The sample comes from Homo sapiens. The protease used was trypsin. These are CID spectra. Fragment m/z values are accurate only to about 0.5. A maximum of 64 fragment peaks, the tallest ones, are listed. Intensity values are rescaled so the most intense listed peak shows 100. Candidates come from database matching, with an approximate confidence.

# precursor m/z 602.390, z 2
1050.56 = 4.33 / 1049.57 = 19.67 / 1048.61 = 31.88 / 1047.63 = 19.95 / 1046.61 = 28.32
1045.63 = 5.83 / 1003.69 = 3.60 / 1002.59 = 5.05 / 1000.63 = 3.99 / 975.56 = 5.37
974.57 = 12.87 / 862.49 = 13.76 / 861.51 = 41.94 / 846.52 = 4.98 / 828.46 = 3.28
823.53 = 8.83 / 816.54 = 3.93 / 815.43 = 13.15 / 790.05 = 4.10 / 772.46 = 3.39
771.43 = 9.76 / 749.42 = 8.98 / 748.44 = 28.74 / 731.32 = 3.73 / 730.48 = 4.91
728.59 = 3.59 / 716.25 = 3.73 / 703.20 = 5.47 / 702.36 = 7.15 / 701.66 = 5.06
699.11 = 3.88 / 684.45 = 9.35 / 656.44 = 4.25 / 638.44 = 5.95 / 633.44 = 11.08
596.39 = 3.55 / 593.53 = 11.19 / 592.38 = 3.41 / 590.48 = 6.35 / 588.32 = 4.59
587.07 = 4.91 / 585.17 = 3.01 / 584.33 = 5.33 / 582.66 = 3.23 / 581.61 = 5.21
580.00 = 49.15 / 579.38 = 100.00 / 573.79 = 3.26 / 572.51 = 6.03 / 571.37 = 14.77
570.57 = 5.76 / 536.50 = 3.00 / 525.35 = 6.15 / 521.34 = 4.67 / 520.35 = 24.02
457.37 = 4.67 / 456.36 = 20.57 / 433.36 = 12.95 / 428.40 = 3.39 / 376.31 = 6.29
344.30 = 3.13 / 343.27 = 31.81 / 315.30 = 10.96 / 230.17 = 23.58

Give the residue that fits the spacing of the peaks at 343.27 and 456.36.
Peak-to-peak difference 113.09; matches leucine or isoleucine (L/I), residue mass 113.08.

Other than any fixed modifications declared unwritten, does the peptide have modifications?
Yes (a TMT 6/10/11-plex tag on the N-terminus, formylation on S3 and a TMT 6/10/11-plex tag on K7).

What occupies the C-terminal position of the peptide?
K, lysine.

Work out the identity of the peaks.
a1 315.30, b1 343.27, y1 376.31, a2 428.40, y2 433.36, b2 456.36, b2 isotope 457.37, y3 520.35, y3 isotope 521.34, b3 571.37, b3 isotope 572.51, parent-H2O 2+ 593.53, y4 633.44, a4 656.44, b4 684.45, y5-H2O 730.48, y5 748.44, y5 isotope 749.42, b5 771.43, b5 isotope 772.46, b6 828.46, y6 861.51, y6 isotope 862.49

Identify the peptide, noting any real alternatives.
(tmt)-LLS(fo)ISGK(tmt) (highly likely)

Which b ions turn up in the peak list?
b1, b2, b3, b4, b5 and b6.